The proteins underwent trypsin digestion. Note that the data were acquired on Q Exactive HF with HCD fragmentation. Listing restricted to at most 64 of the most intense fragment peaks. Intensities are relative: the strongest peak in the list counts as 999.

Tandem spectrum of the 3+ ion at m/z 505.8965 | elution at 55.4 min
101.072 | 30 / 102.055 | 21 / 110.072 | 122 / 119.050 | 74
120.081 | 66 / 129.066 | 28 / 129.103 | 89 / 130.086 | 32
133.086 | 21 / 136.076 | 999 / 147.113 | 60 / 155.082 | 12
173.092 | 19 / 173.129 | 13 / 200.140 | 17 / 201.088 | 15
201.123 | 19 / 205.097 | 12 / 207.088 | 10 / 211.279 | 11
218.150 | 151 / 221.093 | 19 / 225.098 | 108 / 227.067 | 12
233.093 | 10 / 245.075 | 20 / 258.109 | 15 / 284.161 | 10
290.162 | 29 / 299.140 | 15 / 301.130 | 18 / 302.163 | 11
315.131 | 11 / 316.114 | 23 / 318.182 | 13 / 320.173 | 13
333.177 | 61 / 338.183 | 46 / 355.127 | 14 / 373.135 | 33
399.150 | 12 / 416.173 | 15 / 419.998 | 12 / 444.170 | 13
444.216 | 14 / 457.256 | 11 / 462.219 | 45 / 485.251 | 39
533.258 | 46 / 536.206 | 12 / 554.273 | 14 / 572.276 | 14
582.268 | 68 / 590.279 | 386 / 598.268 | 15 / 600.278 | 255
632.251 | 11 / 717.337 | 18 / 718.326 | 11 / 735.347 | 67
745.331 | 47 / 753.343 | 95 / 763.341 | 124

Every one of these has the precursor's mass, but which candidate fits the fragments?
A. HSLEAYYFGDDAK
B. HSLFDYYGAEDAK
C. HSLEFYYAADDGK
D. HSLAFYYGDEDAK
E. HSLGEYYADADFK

HSLFDYYGAEDAK (B).

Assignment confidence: near certain
Assignments:
* 136.076 = Y immonium
* 590.279 = y(6)
* 600.278 = b(5)
* 218.150 = y(2)
* 763.341 = b(6)
* 110.072 = H immonium
* 225.098 = b(2)
* 753.343 = y(7)
* 129.103 = y(1)-H2O
* 582.268 = b(5)-H2O
* 735.347 = a(6)
* 120.081 = F immonium
* 333.177 = y(3)
* 147.113 = y(1)
* 745.331 = b(6)-H2O
* 338.183 = b(3)
* 533.258 = y(5)
* 462.219 = y(4)
* 485.251 = b(4)
* 373.135 = int(GAED)
* 130.086 = y(1)-NH3
* 101.072 = int(GA-CO)
* 129.066 = int(GA)
* 316.114 = int(AED)
* 102.055 = E immonium
* 245.075 = int(ED)
* 221.093 = int(YG)
* 201.123 = y(2)-NH3
* 173.092 = int(AE-CO)
* 200.140 = y(2)-H2O
* 258.109 = int(GAE)
* 201.088 = int(AE)
* 320.173 = b(3)-H2O
* 227.067 = int(ED-H2O)
* 457.256 = a(4)
* 207.088 = b(2)-H2O